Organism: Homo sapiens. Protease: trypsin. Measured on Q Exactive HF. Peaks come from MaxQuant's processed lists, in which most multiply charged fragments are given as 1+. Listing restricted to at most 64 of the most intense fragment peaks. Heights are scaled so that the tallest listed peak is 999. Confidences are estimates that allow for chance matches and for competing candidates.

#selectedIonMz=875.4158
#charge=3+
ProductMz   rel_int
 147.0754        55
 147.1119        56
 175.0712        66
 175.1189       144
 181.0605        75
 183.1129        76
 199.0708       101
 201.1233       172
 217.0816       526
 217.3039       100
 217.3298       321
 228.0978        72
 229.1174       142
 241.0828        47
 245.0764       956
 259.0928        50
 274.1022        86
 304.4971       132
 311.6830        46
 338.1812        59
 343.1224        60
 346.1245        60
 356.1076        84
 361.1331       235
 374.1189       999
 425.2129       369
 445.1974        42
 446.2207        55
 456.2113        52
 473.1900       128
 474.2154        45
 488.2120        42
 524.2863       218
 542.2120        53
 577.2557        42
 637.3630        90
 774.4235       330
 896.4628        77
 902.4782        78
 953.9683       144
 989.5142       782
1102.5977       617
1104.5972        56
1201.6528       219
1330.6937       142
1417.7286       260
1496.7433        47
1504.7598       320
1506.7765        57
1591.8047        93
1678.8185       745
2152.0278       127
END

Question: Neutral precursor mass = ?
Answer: First m/z − 1.00728, then × 3: 2623.226 Da.

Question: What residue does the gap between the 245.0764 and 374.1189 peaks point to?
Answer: Taking the difference yields 129.0425, in agreement with glutamate (E), residue mass 129.0426.

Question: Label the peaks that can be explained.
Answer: y1 +R = 175.1189; y2 +Y = 338.1812; y3 +S = 425.2129; y4 +V = 524.2863; y5 +L = 637.3630; y6 +H = 774.4235; y7 +Q = 902.4782; y8 +S = 989.5142; y9 +I = 1102.5977; y10 +V = 1201.6528; y11 +E = 1330.6937; y12 +S = 1417.7286; y13 +S = 1504.7598; y14 +S = 1591.8047; y15 +S = 1678.8185; y16++ +I = 896.4628; y17++ +D = 953.9683; y20 +SSA = 2152.0278; b2 +DE = 245.0764; b3 +E = 374.1189; b4 +V = 473.1900; b3-H2O = 356.1076; b5-H2O = 542.2120; a2 = 217.0816; a3 = 346.1245; int(SS-CO) = 147.0754; int(SS) = 175.0712; int(IS-H2O) = 183.1129; int(IS) = 201.1233; int(EV) = 229.1174; int(EE-H2O) = 241.0828; int(EE) = 259.0928; int(SAD) = 274.1022; int(SSAD) = 361.1331

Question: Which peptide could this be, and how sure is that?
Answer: DEEVSSADISSSSEVISQHLVSYR
Confidence: secure, 99%
Other possibilities: none in contention

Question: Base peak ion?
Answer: m/z 374.1189 represents b3, namely the first 3 residues (DEE), charge 1+.